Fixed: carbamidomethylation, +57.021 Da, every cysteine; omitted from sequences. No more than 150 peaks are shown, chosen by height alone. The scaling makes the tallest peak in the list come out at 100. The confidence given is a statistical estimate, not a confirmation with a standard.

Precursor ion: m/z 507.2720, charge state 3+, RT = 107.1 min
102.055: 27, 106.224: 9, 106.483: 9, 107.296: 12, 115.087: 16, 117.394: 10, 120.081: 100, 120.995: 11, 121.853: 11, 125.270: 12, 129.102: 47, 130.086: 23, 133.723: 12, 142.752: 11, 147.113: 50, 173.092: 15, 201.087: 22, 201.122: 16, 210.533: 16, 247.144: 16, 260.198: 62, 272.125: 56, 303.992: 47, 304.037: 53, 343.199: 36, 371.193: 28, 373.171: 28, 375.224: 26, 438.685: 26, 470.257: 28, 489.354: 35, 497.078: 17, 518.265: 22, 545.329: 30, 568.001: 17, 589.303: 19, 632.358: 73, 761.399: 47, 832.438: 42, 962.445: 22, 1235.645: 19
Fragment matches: y1 +K = 147.113, y2 +I = 260.198, y3 +D = 375.224, y5 +GL = 545.329, y6 +S = 632.358, y7 +E = 761.399, y8 +A = 832.438, b3 +VGD = 272.125, b4 +V = 371.193, b5 +V = 470.257, y1-NH3 = 130.086, a2 = 129.102, a4 = 343.199, internal-AE-CO = 173.092, internal-AE = 201.087, internal-VF = 247.144, internal-SGLD = 373.171, imm. E = 102.055, imm. F = 120.081
Possible identities:
1) VGDVVFAAESGLDIK 0.99
PTMs: none; Chemical formula: C68H110N16O23; Precursor error: +0.8 ppm; Share of listed intensity explained: 64%; Cleavages seen: 10 of 14; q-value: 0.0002; Species: Helicobacter cinaedi; Measured neutral mass: 1518.794 Da

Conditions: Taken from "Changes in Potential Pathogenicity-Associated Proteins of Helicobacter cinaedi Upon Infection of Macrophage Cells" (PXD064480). The material is from Helicobacter cinaedi CCUG 18818 = ATCC BAA-847. Experimental condition: strain: ATCC BAA-847. The digesting enzyme was trypsin. Instrument | Q Exactive HF.